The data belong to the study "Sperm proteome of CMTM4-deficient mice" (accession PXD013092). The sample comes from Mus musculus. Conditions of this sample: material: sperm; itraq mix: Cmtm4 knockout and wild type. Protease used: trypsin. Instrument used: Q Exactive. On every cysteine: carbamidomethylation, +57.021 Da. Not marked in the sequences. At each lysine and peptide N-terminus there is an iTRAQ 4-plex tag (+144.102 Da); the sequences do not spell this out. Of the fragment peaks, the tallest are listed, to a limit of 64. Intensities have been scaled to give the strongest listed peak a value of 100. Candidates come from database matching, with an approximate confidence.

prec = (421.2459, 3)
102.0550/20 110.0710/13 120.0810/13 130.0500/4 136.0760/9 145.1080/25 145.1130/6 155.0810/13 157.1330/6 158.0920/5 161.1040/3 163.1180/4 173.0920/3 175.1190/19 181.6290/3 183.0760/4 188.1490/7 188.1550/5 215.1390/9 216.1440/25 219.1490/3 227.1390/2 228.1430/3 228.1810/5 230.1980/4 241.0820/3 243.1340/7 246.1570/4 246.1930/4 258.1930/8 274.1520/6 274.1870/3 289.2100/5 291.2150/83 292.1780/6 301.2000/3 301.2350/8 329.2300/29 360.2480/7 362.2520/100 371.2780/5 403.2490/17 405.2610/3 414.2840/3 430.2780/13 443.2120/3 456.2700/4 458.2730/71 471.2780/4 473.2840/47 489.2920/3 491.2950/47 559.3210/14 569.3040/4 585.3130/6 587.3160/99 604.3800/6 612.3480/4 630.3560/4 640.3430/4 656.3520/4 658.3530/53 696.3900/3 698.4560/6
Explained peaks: 102.0550: immonium E, 145.1080: cleaved tag, 181.6290: y2²⁺, 188.1490: a1, 215.1390: internal LE-CO, 216.1440: b1, 243.1340: internal LE, 274.1870: y1-NH3, 291.2150: y1, 301.2350: a2, 329.2300: b2, 362.2520: y2, 430.2780: a3, 443.2120: internal LEEA, 458.2730: b3, 473.2840: y3-H2O, 491.2950: y3, 559.3210: a4, 569.3040: b4-H2O, 587.3160: b4, 604.3800: y4, 630.3560: a5, 640.3430: b5-H2O, 658.3530: b5
Leading candidate: ALEEALEAK
Estimated confidence: 0.99
Other candidates: -
PTMs: only the fixed ones
Calculated monoisotopic mass: 1260.7169 Da
Precursor mass error: -0.8 ppm
Explained intensity: 75%
Backbone bonds with an ion: 8 of 8
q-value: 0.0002
Observed mass: 1260.716 Da